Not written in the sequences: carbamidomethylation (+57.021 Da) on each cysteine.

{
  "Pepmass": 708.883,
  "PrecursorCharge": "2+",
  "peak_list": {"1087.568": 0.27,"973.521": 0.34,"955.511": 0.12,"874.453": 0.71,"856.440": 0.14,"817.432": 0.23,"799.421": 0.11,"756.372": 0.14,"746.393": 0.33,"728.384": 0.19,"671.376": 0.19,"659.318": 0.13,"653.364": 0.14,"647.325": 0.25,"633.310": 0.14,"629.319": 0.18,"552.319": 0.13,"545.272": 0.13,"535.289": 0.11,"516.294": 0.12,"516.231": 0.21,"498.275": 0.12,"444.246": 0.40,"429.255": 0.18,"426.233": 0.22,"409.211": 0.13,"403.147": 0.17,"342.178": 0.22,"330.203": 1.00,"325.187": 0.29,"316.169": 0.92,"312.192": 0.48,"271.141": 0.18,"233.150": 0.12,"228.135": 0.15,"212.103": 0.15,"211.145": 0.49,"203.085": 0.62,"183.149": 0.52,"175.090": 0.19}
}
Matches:
  MALLSMVAGVNPLT | 0.99
PTMs: none | Formula: C62H109N15O18S2 | Monoisotopic mass: 1415.7516 Da | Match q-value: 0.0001 | Order not shown by the fragments: M1-A2, S5-M6, L13-T14
Fragment assignments:
| m/z | ion |
|---|---|
| 233.150 | y2 |
| 330.203 | y3 |
| 444.246 | y4 |
| 671.376 | y7 |
| 203.085 | b2 |
| 316.169 | b3 |
| 429.255 | b4 |
| 647.325 | b6 |
| 746.393 | b7 |
| 817.432 | b8 |
| 874.453 | b9 |
| 973.521 | b10 |
| 1087.568 | b11 |
| 312.192 | y3-H2O |
| 426.233 | y4-H2O |
| 653.364 | y7-H2O |
| 498.275 | b5-H2O |
| 629.319 | b6-H2O |
| 728.384 | b7-H2O |
| 799.421 | b8-H2O |
| 856.440 | b9-H2O |
| 955.511 | b10-H2O |
| 175.090 | a2 |
| 183.149 | internal PL-CO |
| 211.145 | internal PL |
| 212.103 | internal NP |
| 228.135 | internal VAG |
| 271.141 | internal GVN |
| 325.187 | internal NPL |
| 342.178 | internal AGVN |

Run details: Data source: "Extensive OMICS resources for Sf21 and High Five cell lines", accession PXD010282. The study covers Spodoptera frugiperda and Trichoplusia ni. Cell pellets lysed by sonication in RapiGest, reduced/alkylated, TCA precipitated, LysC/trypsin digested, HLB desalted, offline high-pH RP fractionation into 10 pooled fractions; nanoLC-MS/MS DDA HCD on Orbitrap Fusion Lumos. Proteins were digested with trypsin. Processing: isotope clusters collapsed and converted to charge 1; other peaks left as measured.